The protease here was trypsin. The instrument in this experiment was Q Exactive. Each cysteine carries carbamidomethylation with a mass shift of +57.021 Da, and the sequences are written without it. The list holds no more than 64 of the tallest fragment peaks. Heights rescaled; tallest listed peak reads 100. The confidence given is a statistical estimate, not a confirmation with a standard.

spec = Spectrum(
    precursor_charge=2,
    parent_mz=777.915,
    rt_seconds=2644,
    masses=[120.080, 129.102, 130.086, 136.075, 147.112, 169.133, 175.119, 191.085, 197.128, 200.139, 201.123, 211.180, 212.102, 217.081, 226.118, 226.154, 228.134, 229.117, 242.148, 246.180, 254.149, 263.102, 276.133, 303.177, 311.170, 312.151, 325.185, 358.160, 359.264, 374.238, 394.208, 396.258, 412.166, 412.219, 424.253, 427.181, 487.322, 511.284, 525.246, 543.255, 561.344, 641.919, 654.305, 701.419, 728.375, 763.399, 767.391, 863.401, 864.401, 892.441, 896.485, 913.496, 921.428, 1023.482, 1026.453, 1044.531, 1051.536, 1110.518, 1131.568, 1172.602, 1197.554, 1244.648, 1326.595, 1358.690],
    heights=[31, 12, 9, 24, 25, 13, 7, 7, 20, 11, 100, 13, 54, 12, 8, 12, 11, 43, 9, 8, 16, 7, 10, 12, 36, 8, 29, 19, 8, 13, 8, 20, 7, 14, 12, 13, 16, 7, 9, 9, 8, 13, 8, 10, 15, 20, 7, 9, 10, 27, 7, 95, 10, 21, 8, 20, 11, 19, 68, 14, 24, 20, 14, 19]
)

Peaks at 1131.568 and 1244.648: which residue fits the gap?
A difference of 113.080 is observed; it matches leucine or isoleucine (L/I), residue mass 113.084.

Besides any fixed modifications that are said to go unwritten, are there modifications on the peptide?
Modifications to report: none.

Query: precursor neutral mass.
That works out to 1553.815 Da: (m/z − 1.00728) × 2.

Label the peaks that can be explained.
147.11  y1 +K
374.24  y3 +NL
487.32  y4 +L
701.42  y6 +VD
913.50  y8 +PD
1044.53  y9 +M
1131.57  y10 +S
1244.65  y11 +I
1358.69  y12 +N
728.38  y13(2+) +P
197.13  b2 +VP
311.17  b3 +N
424.25  b4 +I
511.28  b5 +S
129.10  y1-18
130.09  y1-17
169.13  a2
396.26  a4
325.19  internal PNI
412.22  internal PNIS
427.18  internal PDVD
543.26  internal PNISM
654.31  internal PDVDLN

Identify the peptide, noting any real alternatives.
VPNISMPDVDLNLK (99%)
Probable second peptide in the scan: DIESSMESDMALVK, charge 2, m/z 777.86; its peaks: b2 229.12, y2 246.18, b3 358.16, y3 359.26, y5 561.34, y7 763.40, y8 892.44, y9 1023.48, y10 1110.52